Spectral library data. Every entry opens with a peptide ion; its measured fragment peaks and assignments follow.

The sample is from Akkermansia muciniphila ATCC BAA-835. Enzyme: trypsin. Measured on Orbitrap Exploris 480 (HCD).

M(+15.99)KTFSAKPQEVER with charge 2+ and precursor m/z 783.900
129.102 13
166.061 3
175.119 21 y1
184.108 3
212.139 8 b2-CH4SO
235.119 15
246.091 6
246.156 20
276.137 17 b2
278.114 2
313.187 3 b3-CH4SO
334.187 3
341.191 5
377.184 9 b3
389.182 3
403.230 3 y3
409.158 5
448.229 3
486.268 5
521.233 4
524.259 3 b4
538.192 3
547.294 5
555.324 7
556.339 5
595.810 4 y10++
611.280 3 b5
618.324 4 b6-CH4SO
637.327 5 y11-H2O++
646.336 16 y11++
682.330 6 b6
710.384 5 y12++
710.861 4
715.595 3
729.378 3
735.386 8
735.877 3
738.395 13
739.449 6
740.370 3
741.427 3
742.895 7
743.385 5
746.422 7 b7-CH4SO
749.364 4
751.901 100 precursor-CH4SO++
753.417 5
755.442 24
757.383 53 y6
765.429 23
766.320 7
774.894 17 precursor-H2O++
810.421 5 b7
885.481 15 y7
949.476 4
956.510 14 y8
1020.526 9
1043.547 26 y9
1190.613 22 y10
1226.641 3
1233.635 9
1273.649 3 y11-H2O
1291.664 24 y11
1332.696 9
Est. probability: 99%

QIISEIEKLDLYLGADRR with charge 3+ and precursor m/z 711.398
101.071 12 a1
102.055 9 immonium E
104.053 12
110.071 10
120.081 11
129.066 6 internal GA
129.102 37
136.076 9 immonium Y
147.059 10
159.091 7
166.114 18 y2++
173.129 9 internal IS-CO
175.119 16 y1
196.145 18
197.128 18
201.125 9 internal IS
214.155 50 a2
217.082 6 internal SE
224.139 15 b2-H2O
229.098 7
242.150 21 b2
244.094 7 internal GAD
244.165 10
331.219 17 y2
338.208 7 b3-NH3
409.211 8
482.274 13 y8++
535.287 7
593.320 12 y15+++
596.329 7 y10++
631.018 8 y16+++
631.352 12 y16+++ iso1
634.360 6
660.378 14 y11++
692.373 14
693.353 9
699.726 7
702.882 10
705.393 47 precursor-H2O+++
705.724 100 precursor-NH3+++
715.449 7
724.896 20 y12++
748.397 7
781.440 28 y13++
815.417 7
816.500 10
817.424 7
819.392 15
839.460 7
845.957 16 y14++
875.473 7
878.454 8
880.470 8 y15-H2O++
880.970 9 y15-NH3++
889.478 80 y15++
928.507 8
937.510 8 y16-NH3++
946.019 89 y16++
963.536 10 y8
967.522 11
993.482 10
1002.548 7
1110.494 10
1310.623 11
Est. probability: 99%